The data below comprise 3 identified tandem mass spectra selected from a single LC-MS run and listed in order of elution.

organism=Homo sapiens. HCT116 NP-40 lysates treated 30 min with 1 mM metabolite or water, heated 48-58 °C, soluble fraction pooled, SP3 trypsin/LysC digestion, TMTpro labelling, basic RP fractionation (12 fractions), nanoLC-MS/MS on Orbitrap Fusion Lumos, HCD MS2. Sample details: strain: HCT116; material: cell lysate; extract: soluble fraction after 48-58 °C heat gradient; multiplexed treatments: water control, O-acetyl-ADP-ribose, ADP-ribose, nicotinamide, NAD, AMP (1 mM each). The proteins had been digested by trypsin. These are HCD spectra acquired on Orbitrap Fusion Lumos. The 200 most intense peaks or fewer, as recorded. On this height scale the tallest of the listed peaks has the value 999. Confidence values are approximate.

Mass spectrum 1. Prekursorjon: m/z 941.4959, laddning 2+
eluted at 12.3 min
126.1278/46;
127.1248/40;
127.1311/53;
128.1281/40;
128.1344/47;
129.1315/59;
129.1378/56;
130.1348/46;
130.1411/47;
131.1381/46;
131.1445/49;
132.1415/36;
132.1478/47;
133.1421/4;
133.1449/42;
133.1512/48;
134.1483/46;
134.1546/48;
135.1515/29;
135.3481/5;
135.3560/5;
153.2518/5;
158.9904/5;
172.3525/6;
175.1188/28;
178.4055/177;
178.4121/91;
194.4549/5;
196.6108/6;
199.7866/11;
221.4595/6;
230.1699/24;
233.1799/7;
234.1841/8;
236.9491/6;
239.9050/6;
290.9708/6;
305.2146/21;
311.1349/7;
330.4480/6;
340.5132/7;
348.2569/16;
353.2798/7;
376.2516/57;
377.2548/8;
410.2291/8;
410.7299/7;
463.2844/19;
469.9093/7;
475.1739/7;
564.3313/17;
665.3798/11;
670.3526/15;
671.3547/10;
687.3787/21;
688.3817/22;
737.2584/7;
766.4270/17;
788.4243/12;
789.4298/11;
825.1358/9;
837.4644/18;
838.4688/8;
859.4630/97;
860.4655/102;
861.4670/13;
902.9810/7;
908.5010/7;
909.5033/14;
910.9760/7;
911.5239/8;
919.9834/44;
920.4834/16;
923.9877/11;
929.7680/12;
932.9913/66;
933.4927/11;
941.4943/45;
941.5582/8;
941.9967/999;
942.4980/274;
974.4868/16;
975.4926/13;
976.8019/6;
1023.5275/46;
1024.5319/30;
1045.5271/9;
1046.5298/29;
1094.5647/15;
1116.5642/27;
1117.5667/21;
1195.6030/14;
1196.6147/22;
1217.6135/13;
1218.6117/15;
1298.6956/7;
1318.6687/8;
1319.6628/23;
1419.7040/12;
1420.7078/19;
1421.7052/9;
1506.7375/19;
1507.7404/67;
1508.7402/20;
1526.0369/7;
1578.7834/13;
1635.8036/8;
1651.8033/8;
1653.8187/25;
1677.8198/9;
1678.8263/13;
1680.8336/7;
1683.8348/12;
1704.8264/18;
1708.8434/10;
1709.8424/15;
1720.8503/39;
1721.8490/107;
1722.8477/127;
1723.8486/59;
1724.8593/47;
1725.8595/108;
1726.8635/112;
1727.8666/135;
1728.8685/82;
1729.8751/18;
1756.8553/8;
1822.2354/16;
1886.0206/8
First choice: [TMTpro]-ASTTTAADATPSGSLAR, probability 99%
Formula: C71[13C]7H133N21[15N]2O30; Cleavages seen: 11 of 16
Annotation: y9 isotope (860.4655), y9 (859.4630), reporter ion (129.1315), b1 (376.2516), reporter ion (129.1378), reporter ion (127.1311), reporter ion (131.1445), reporter ion (134.1546), reporter ion (133.1512), reporter ion (132.1478), reporter ion (128.1344), reporter ion (130.1411), reporter ion (126.1278), b8 (1023.5275), reporter ion (131.1381), reporter ion (134.1483), reporter ion (130.1348), parent++ (941.4943), reporter ion (133.1449), reporter ion (128.1281), reporter ion (127.1248), reporter ion (132.1415), b8 isotope (1024.5319), reporter ion (135.1515), y1 (175.1188), y12 (1116.5642), y12 isotope (1117.5667), y7 (687.3787), intact tag (305.2146), y16 (1506.7375), y15 isotope (1420.7078), b2 (463.2844), b6 (837.4644), b5 (766.4270), b3 (564.3313), y10 (974.4868), a1 (348.2569), y13 isotope (1218.6117), b9 (1094.5647), y7-NH3 (670.3526), b10 (1195.6030), y13 (1217.6135), y9 2nd isotope (861.4670), y10 isotope (975.4926), y8 (788.4243), y15 (1419.7040), y8 isotope (789.4298), b4 (665.3798), y7-NH3 isotope (671.3547), y11 (1045.5271), y15 2nd isotope (1421.7052), b1 isotope (377.2548), b6 isotope (838.4688), y14 (1318.6687), b7 (908.5010), reporter ion (133.1421)

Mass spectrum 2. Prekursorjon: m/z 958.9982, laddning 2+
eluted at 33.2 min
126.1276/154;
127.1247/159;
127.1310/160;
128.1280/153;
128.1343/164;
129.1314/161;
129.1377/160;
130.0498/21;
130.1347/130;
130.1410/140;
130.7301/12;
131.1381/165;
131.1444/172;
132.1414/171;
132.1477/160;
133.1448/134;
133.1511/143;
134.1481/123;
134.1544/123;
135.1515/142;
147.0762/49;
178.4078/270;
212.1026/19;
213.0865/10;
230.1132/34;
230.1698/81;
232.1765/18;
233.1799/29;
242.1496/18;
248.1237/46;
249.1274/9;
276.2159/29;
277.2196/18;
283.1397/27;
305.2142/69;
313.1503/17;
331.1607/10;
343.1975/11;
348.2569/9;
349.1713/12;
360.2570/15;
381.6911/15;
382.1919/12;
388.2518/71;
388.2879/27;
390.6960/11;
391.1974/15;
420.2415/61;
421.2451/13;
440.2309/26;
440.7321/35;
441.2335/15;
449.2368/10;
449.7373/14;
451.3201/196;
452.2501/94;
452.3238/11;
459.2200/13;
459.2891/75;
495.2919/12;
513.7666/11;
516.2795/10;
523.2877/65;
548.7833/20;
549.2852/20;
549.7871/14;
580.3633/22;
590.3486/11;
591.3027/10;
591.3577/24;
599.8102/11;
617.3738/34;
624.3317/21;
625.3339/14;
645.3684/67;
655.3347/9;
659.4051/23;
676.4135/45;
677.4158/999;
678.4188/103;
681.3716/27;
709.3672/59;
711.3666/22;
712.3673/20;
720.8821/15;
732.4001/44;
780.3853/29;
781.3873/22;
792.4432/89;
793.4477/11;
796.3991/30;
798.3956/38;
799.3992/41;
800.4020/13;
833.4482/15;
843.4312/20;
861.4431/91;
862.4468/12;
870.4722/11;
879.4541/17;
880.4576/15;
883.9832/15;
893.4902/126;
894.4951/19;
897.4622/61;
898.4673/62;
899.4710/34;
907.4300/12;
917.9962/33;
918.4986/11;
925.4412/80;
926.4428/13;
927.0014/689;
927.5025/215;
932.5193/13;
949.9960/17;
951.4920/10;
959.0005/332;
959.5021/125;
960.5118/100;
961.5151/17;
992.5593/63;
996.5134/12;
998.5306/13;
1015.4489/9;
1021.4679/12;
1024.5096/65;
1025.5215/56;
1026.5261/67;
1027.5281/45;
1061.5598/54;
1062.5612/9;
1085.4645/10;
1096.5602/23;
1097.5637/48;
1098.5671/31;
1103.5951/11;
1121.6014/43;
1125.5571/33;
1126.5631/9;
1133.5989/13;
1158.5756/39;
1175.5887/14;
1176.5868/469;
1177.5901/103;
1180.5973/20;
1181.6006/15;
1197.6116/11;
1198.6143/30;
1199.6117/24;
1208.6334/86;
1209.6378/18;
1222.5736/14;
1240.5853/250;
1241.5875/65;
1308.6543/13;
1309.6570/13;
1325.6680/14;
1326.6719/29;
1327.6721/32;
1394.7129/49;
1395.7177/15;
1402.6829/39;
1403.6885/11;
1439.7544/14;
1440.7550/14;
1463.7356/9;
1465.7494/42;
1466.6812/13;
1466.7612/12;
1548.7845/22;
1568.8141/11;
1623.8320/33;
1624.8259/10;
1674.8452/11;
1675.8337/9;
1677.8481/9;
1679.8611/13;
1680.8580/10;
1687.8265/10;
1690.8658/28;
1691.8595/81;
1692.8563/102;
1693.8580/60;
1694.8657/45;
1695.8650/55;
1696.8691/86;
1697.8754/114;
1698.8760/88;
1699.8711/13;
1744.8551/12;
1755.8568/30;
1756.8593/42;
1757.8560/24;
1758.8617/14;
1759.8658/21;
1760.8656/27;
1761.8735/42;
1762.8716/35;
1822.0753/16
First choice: [TMTpro]-M[Oxidation]AWSEVTDPEK[TMTpro], probability 99%
Formula: C72[13C]14H135N15[15N]4O27S; Cleavages seen: 10 of 10
Annotation: y3 (677.4158), parent-CH4SO++ (927.0014), b8-CH4SO (1176.5868), parent++ (959.0005), b8 (1240.5853), parent-CH4SO++ isotope (927.5025), y1 (451.3201), reporter ion (131.1444), reporter ion (132.1414), reporter ion (131.1381), reporter ion (128.1343), reporter ion (129.1314), reporter ion (127.1310), reporter ion (129.1377), reporter ion (132.1477), reporter ion (127.1247), reporter ion (126.1276), reporter ion (128.1280), reporter ion (133.1511), reporter ion (135.1515), reporter ion (130.1410), reporter ion (133.1448), reporter ion (130.1347), y5 (893.4902), parent++ isotope (959.5021), reporter ion (134.1481), reporter ion (134.1544), b8-CH4SO isotope (1177.5901), y3 isotope (678.4188), b6-CH4SO (960.5118), b1 (452.2501), b5-CH4SO (861.4431), y4 (792.4432), y8 (1208.6334), b5 (925.4412), b2-CH4SO (459.2891), intact tag (305.2142), b6 2nd isotope (1026.5261), b3-CH4SO (645.3684), b2 (523.2877), b6 (1024.5096), b8 isotope (1241.5875), y6 (992.5593), b3 (709.3672), b6 isotope (1025.5215), b7-CH4SO (1061.5598), y9 (1394.7129), a7 (1097.5637), b6 3rd isotope (1027.5281), b4-CH4SO (732.4001), y7 (1121.6014), y10 (1465.7494), b10-CH4SO (1402.6829), b7 (1125.5571), a7 isotope (1098.5671), b4 (796.3991), a3 (681.3716), y3-H2O (659.4051), y2 (580.3633), y5 isotope (894.4951), y8 isotope (1209.6378), parent-H2O++ (949.9960), b6-CH4SO isotope (961.5151), y9 isotope (1395.7177), b8-H2O (1222.5736), b10 (1466.6812), b5 isotope (926.4428), a2 (495.2919), b5-CH4SO isotope (862.4468), y10 isotope (1466.7612), b5-H2O (907.4300), a6 (996.5134), y1 isotope (452.3238), b10-CH4SO isotope (1403.6885), y7-H2O (1103.5951), y4 isotope (793.4477), b7-CH4SO isotope (1062.5612), b7 isotope (1126.5631)

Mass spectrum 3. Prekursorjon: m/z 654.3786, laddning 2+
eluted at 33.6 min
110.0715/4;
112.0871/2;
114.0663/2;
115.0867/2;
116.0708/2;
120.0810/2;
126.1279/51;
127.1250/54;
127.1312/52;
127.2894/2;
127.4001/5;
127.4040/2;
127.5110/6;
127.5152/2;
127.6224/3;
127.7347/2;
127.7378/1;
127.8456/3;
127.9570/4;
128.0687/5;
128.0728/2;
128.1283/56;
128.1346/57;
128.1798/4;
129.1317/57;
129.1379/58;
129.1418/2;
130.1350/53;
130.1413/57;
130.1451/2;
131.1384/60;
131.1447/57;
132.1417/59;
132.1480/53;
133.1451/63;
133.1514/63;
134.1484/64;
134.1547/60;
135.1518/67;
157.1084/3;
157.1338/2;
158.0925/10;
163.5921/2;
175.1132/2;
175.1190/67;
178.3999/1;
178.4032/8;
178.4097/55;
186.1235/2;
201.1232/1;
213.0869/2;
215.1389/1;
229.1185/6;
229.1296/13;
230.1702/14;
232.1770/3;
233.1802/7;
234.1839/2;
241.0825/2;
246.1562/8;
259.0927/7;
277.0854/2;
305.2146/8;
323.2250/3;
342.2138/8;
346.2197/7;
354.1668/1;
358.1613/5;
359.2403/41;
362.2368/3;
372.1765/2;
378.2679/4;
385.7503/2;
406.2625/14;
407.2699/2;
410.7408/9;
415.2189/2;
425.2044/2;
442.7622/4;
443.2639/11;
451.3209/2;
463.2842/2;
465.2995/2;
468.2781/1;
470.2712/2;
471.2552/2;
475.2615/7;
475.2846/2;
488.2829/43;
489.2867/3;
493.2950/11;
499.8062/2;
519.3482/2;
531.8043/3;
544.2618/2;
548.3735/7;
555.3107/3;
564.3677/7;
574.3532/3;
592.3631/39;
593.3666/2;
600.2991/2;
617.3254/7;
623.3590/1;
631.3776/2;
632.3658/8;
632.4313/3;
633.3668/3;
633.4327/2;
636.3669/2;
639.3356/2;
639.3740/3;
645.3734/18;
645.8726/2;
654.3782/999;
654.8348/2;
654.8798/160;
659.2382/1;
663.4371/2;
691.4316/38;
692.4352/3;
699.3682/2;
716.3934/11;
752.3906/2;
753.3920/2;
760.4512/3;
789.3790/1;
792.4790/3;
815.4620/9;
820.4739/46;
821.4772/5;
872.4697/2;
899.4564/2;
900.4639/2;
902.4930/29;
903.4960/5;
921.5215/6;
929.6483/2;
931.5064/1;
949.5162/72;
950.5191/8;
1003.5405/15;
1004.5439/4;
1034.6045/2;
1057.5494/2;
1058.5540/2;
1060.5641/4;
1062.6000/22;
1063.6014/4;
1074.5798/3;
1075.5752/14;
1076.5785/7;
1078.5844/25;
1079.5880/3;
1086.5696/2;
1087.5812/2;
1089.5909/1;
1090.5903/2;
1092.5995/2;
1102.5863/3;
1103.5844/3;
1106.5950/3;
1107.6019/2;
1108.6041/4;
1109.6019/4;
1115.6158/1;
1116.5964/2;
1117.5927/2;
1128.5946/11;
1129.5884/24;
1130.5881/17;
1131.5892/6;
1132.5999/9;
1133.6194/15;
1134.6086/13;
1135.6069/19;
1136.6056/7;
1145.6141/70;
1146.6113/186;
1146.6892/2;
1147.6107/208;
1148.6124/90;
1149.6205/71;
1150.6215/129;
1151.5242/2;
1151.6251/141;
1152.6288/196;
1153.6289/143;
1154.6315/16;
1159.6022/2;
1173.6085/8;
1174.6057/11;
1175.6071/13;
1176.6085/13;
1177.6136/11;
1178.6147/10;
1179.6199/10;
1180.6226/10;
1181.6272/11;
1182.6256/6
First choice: [TMTpro]-TSVVEELAR, probability 99%
Formula: C50[13C]7H99N13[15N]2O19; Cleavages seen: 8 of 8
Annotation: parent++ (654.3782), parent++ isotope (654.8798), b6 (949.5162), reporter ion (135.1518), y1 (175.1190), reporter ion (134.1484), reporter ion (133.1451), reporter ion (133.1514), reporter ion (134.1547), reporter ion (131.1384), reporter ion (132.1417), reporter ion (129.1379), reporter ion (130.1413), reporter ion (129.1317), reporter ion (128.1346), reporter ion (131.1447), reporter ion (128.1283), reporter ion (127.1250), reporter ion (132.1480), reporter ion (130.1350), reporter ion (127.1312), reporter ion (126.1279), b5 (820.4739), y4 (488.2829), y3 (359.2403), b3 (592.3631), b4 (691.4316), y8 (902.4930), b7 (1062.6000), parent-H2O++ (645.3734), b1 (406.2625), y2-NH3 (229.1296), y6 (716.3934), b2 (493.2950), y1-NH3 (158.0925), y7 (815.4620), intact tag (305.2146), b6 isotope (950.5191), y3-NH3 (342.2138), y2 (246.1562), y5 (617.3254), a3 (564.3677), a6 (921.5215), y8 isotope (903.4960), internal VEE (358.1613), b5 isotope (821.4772), b7 isotope (1063.6014), a1 (378.2679), b4 isotope (692.4352), a5 (792.4790), b3-H2O (574.3532), y4 isotope (489.2867), y1-H2O (157.1084), b3 isotope (593.3666), internal EEL (372.1765), y4-NH3 (471.2552), b1 isotope (407.2699), a7 (1034.6045), y4-H2O (470.2712), parent-H2O++ isotope (645.8726), a4 (663.4371), internal SVVE (415.2189), b2-H2O (475.2846), y6-NH3 (699.3682), a2 (465.2995), reporter ion (130.1451), y5-NH3 (600.2991), reporter ion (129.1418), immonium R-NH3 (112.0871), b6-H2O (931.5064), internal EEL-H2O (354.1668)